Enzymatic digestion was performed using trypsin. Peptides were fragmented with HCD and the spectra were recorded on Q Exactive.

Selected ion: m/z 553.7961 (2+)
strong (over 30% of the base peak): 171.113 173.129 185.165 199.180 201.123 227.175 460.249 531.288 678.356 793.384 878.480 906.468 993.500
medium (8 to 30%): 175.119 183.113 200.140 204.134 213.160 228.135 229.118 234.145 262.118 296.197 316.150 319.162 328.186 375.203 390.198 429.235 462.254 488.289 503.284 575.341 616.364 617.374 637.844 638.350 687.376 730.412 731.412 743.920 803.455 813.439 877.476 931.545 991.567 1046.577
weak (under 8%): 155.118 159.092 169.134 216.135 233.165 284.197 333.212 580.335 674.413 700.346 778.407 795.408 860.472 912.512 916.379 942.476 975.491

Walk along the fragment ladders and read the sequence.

The 2+ precursor ion, m/z 553.7961, has neutral mass 1105.578 Da.

For the y series, read from the C-terminus and start from water plus a proton (19.018):
y1 175.119: +156.101 = R
y? 460.249: +285.130 = possibly E + R, or V + W
y? 531.288: +71.039 = A
y? 678.356: +147.068 = F
y? 793.384: +115.028 = D
y? 906.468: +113.084 = L/I
y? 993.500: +87.032 = S
End of the y ladder to MH+: 113.08 = L/I

b-ion ladder, read starting at the N-terminus, from a single proton (1.007):
b2 201.123: +200.116 = possibly L/I + S, or T + V
b4 429.235: +228.112 = possibly D + L/I, or E + V, or M + P

Combined: LSLDFA[285.130]R. These steps give only the mass of each gap. L is written for L/I.

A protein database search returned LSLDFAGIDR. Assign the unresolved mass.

285.130: GID, 285.132 by calculation
Whole peptide: calculated 1105.577 Da, measured 1105.578.

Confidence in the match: secure
Identified fragments: y(1) +R 175.12; y(4) +GID 460.25; y(5) +A 531.29; y(6) +F 678.36; y(7) +D 793.38; y(8) +L 906.47; y(9) +S 993.50; b(2) +LS 201.12; b(4) +LD 429.24; y(9)-H2O 975.49; b(2)-H2O 183.11; b(3)-H2O 296.20; a(2) 173.13; internal SLD 316.15
Likely also present: AVLVDIDKEVIEVSK, 3+, precursor 552.99. Ions: b(2) 171.11; y(2) 234.15; b(3) 284.20; y(3) 333.21; y(4) 462.25; y(5) 575.34; y(6) 674.41; y(7) 803.46; y(8) 931.55; y(9) 1046.58